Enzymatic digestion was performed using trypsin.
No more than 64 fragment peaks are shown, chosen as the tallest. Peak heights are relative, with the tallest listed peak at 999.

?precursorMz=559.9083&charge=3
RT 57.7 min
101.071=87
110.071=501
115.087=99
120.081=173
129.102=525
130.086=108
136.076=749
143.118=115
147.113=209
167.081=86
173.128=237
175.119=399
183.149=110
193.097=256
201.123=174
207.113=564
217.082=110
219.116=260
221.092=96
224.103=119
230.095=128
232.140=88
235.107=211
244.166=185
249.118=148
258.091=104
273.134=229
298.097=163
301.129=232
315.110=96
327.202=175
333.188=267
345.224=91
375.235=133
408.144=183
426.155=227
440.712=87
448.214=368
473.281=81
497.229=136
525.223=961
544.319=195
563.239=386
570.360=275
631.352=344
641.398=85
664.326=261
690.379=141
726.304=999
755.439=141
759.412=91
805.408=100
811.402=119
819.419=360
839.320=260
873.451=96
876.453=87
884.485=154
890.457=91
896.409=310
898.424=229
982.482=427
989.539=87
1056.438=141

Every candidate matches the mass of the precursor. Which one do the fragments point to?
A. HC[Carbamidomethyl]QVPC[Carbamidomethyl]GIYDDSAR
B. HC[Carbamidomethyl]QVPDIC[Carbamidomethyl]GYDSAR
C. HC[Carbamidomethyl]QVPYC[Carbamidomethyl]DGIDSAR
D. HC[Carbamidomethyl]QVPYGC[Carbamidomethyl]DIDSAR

A - HC[Carbamidomethyl]QVPC[Carbamidomethyl]GIYDDSAR. b and y ion matches: 11 for A, 7 for B, 7 for C and 7 for D.

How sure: 0.99
Peak assignments:
y1	175.119
y3	333.188
y4	448.214
y5	563.239
y6	726.304
y8	896.409
y9	1056.438
b2	298.097
b3	426.155
b4	525.223
b7	839.320
b3-H2O	408.144
a4	497.229
internal-PC[Carbamidomethyl]-CO	230.095
internal-PC[Carbamidomethyl]	258.091
internal-PC[Carbamidomethyl]G	315.110
Imm-Q	101.071
Imm-H	110.071
Imm-Y	136.076